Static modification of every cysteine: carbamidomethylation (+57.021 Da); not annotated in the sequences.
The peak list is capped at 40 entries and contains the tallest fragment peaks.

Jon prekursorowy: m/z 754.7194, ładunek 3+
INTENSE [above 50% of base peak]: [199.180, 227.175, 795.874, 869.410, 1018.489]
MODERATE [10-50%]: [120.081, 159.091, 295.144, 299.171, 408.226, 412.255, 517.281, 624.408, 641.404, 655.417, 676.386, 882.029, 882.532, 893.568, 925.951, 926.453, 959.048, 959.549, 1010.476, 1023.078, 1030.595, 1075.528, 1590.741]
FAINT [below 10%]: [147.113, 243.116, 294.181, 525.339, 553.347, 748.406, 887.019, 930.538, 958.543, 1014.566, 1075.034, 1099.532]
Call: ILGQLFPDAAHFLEEASEFK
Est. probability: 90%
Could also be: none
Elemental formula: C106H156N24O31
Calculated mass: 2261.1368 Da
Mass error: -0.2 ppm
Share of listed intensity explained: 62%
Backbone bonds with an ion: 8 of 19
Observed mass: 2261.136 Da
Residues whose order the peaks leave open: G3-Q4, P7-H11, F12-E18
Interpreted peaks: 120.081 = F immonium, 147.113 = y_1, 199.180 = a_2, 227.175 = b_2, 294.181 = y_2, 299.171 = int LGQ, 412.255 = b_4, 525.339 = b_5, 795.874 = y_14^2+, 869.410 = y_15^2+, 925.951 = y_16^2+, 926.453 = y_16^2+ isotope, 1018.489 = y_18^2+, 1075.034 = y_19^2+, 1075.528 = y_19^2+ isotope, 1099.532 = y_9, 1590.741 = y_14

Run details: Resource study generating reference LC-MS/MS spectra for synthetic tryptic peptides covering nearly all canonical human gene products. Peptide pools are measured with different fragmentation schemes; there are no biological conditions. Conditions of this sample: run type: standard. The peptide ions were fragmented by HCD. Source: synthetic peptides.